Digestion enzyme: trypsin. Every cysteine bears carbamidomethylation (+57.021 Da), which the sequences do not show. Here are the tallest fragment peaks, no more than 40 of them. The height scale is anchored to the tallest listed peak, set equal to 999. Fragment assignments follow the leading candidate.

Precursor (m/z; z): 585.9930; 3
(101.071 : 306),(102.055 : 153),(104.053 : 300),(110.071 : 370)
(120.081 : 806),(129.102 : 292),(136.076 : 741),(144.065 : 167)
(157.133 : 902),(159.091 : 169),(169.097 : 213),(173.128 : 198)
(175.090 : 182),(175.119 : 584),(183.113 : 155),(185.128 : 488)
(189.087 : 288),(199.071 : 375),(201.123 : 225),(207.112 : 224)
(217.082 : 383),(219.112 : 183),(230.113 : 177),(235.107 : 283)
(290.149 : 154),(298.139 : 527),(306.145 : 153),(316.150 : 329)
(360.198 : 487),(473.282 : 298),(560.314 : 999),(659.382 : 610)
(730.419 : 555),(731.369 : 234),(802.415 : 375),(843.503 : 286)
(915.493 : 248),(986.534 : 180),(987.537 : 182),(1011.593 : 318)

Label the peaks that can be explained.
175.119 y1 +R; 360.198 y3 +GQ; 473.282 y4 +L; 560.314 y5 +S; 659.382 y6 +V; 730.419 y7 +A; 843.503 y8 +L; 1011.593 y10 +PA; 217.082 b2 +DT; 316.150 b3 +V; 199.071 b2-H2O; 298.139 b3-H2O; 189.087 a2; 157.133 int(AL-CO); 169.097 int(PA); 173.128 int(TV-CO); 183.113 int(TV-H2O); 185.128 int(AL); 201.123 int(TV); 230.113 int(TQ); 101.071 immonium Q

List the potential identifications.
DTVLTQSPALAVSLGQR
ID confidence: secure

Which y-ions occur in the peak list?
y1, y3, y4, y5, y6, y7, y8 and y10.

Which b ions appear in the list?
b2 and b3.